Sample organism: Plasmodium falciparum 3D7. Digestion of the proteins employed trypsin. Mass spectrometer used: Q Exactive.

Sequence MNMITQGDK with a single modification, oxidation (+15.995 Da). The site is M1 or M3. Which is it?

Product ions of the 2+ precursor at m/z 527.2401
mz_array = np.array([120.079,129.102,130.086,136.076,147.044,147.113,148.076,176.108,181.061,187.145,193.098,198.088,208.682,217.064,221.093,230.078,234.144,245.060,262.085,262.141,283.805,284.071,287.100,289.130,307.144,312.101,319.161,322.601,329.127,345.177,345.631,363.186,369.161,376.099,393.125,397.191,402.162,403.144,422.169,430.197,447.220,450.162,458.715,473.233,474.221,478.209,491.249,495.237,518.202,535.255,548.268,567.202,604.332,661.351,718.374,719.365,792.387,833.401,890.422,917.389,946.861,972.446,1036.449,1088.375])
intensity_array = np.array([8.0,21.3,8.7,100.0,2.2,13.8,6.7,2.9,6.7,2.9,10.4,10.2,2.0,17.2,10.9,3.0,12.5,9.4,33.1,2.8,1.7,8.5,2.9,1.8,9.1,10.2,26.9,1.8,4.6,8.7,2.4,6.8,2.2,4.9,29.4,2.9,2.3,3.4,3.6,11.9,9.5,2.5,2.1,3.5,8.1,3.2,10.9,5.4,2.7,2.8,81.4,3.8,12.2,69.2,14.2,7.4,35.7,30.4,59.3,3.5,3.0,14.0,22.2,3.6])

The site is M1, that is, M(+15.99)NMITQGDK. Judged by b2 at 262.085 and y7 at 792.387, the fit is to M1 and not to M3.

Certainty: very strong, 99%
Interpreted peaks:
- 548.27: y5
- 661.35: y6
- 792.39: y7
- 262.09: b2
- 393.13: b3
- 319.16: y3
- 129.10: y1-H2O
- 147.11: y1
- 430.20: y4-NH3
- 198.09: b2-CH4SO
- 447.22: y4
- 245.06: b2-NH3
- 130.09: y1-NH3
- 495.24: prec-CH4SO++
- 376.10: b3-NH3
- 329.13: b3-CH4SO
- 262.14: y2
- 402.16: internal-TQGD